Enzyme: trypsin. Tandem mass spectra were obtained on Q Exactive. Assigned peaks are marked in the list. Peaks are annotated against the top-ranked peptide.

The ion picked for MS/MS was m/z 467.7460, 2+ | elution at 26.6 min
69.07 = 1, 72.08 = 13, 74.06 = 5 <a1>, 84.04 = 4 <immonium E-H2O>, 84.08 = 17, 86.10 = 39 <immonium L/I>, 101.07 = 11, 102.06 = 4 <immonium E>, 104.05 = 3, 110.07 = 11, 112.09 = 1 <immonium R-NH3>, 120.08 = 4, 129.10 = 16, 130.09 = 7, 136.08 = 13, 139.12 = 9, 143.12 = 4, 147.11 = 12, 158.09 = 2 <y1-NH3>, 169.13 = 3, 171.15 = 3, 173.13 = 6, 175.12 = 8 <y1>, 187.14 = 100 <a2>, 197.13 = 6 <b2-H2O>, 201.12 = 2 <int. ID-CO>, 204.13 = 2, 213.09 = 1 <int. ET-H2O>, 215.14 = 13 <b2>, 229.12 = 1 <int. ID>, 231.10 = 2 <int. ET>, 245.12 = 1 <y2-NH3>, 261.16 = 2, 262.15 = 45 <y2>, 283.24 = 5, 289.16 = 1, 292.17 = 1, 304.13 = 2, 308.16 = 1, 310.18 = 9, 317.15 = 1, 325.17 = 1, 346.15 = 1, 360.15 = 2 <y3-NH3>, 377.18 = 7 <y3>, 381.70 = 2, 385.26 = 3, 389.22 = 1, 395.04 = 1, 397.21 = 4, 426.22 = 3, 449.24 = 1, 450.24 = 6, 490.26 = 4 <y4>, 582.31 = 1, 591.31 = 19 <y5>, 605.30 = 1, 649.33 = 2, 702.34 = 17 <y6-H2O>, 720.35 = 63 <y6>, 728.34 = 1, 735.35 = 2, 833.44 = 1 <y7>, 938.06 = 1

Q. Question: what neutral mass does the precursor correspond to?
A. It comes to 933.477 Da, via (m/z − 1.00728) × 2.

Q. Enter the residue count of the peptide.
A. 8 residues long.

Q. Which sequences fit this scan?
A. TIETIDSR
Conf.: 0.99

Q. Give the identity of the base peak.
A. Peak m/z 187.14 -> a2: the first 2 residues (TI), charge 1+, minus CO.

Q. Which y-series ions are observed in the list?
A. y1, y2, y3, y4, y5, y6 and y7.